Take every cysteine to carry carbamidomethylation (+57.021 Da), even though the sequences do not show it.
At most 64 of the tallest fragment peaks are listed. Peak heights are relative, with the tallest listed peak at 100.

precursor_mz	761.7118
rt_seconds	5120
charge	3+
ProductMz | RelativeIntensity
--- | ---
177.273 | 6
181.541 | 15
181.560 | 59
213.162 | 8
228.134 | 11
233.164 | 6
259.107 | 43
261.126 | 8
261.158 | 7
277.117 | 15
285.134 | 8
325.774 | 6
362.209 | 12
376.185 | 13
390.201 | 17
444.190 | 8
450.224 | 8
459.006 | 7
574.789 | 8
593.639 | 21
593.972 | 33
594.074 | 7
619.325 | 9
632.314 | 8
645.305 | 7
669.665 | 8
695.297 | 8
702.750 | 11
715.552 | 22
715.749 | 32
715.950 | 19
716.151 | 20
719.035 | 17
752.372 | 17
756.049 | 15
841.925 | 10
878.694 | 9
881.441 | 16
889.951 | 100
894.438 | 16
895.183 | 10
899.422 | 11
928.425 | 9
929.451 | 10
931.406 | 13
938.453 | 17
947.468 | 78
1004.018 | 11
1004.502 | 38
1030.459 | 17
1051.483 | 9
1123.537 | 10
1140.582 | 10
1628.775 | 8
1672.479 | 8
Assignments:
y7	928.425
y9	1140.582
y14++	889.951
y15++	947.468
y16++	1004.018
b2	277.117
b3	390.201
b8	1030.459
y5-NH3	645.305
y9-NH3	1123.537
y14-NH3++	881.441
y15-H2O++	938.453
b2-H2O	259.107
a3	362.209
int FI-CO	233.164
int FI	261.158
int FID	376.185
Ranking:
1. (+42.01)-SFIDPYQHIIVEHQYSHK, probability 90%
Modifications: acetylation on the N-terminus
Elemental formula: C106H151N27O30
Calculated monoisotopic mass: 2282.1120 Da
Mass error: +0.7 ppm
Intensity explained: 42%
Protein's organism: Mus musculus
Order not shown by the fragments: S1-F2, P5-H8, I10-V11, E12-K18

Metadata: Source species: Mus musculus. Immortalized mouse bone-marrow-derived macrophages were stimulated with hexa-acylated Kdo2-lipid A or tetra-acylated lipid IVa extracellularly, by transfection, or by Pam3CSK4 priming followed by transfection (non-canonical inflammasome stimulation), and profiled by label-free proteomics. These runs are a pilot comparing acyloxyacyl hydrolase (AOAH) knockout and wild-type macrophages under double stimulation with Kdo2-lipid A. Sample details: strain: immortalized bone-marrow-derived macrophages (iBMDM); material: cells; genotype: wild type; treatment: Pam3CSK4 priming then transfected Kdo2-lipid A (double stimulation); time: 6 h priming then 24 h transfection. Proteolytic enzyme: trypsin. Note that the data were acquired on LTQ Orbitrap Elite with HCD fragmentation.